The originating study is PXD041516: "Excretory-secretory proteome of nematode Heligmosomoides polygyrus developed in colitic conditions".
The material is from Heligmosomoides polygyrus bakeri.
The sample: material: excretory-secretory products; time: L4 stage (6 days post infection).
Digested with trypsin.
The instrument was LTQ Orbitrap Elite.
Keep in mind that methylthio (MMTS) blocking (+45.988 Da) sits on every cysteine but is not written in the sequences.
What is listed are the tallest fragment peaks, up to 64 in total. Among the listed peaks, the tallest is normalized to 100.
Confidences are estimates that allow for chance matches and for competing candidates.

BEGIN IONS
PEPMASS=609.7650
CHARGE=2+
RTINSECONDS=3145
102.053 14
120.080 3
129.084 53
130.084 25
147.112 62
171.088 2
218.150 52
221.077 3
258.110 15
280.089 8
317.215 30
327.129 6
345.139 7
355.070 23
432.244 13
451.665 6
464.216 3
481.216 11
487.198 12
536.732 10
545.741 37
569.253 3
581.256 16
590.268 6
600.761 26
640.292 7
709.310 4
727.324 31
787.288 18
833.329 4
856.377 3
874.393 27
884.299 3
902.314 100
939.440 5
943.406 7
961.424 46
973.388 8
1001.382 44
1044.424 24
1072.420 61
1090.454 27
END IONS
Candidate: GAESFSADDVAK plus a sodium ion in place of a proton (+21.982 Da), site not determined - 0.90
Neutral mass: 1217.515 Da
Marked peaks: immonium F (120.08) | y1-NH3 (130.08) | y1 (147.11) | y2 (218.15) | b3 (258.11) | y3 (317.22) | b4-H2O (327.13) | b4 (345.14) | y4 (432.24) | y9²⁺ (481.22) | y10-H2O²⁺ (536.73) | y10²⁺ (545.74) | y5 (569.25) | y11²⁺ (581.26) | p-H2O²⁺ (600.76) | y6 (640.29) | y7-H2O (709.31) | y7 (727.32) | b8 (787.29) | y8-H2O (856.38) | y8 (874.39) | b9-H2O (884.30) | b9 (902.31) | y9-H2O (943.41) | y9 (961.42) | a10 (973.39) | b10 (1001.38) | a11 (1044.42) | b11 (1072.42) | y10 (1090.45)